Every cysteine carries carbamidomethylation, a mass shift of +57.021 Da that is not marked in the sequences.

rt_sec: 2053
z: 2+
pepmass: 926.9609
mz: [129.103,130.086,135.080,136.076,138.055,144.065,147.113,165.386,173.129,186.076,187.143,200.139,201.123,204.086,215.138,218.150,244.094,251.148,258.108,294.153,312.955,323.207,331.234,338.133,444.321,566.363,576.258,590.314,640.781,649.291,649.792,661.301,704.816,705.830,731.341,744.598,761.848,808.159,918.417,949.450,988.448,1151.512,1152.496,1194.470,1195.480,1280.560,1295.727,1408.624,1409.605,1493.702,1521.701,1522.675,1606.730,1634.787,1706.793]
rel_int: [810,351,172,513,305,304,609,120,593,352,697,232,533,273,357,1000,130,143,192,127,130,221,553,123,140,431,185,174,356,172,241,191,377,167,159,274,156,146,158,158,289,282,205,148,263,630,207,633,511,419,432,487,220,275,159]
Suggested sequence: TLNDMRQEYEQ(deam)LIAK
Match probability: 55%
Lower-ranked matches: TLNDMRQEYEQLIAK picked at isotope +1 (confidence 40%)
The extra dalton could be deamidation or an isotope peak.
Protein match: Keratin, type I cytoskeletal 9 (KRT9, P35527); Residues: 322-336; Species: Homo sapiens; Observed mass: 1851.907 Da
Interpreted peaks, assuming the first: 147.113: y1, 218.150: y2, 331.234: y3, 444.321: y4, 215.138: b2, 731.341: b6, 988.448: b8, 1151.512: b9, 576.258: b9^2, 1280.560: b10, 640.781: b10^2, 1409.605: b11, 1522.675: b12, 761.848: b12^2, 1706.793: b14, 129.103: y1-18, 130.086: y1-17, 200.139: y2-18, 201.123: y2-17, 187.143: a2, 258.108: int QE, 136.076: Imm-Y

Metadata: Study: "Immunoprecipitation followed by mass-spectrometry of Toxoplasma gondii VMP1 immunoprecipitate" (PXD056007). The sample is from Toxoplasma gondii RH. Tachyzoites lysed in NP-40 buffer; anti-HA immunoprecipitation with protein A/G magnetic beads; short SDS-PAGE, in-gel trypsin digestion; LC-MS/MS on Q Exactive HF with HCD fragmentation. Peptides were generated by digestion with trypsin. Acquired on Q Exactive HF with HCD.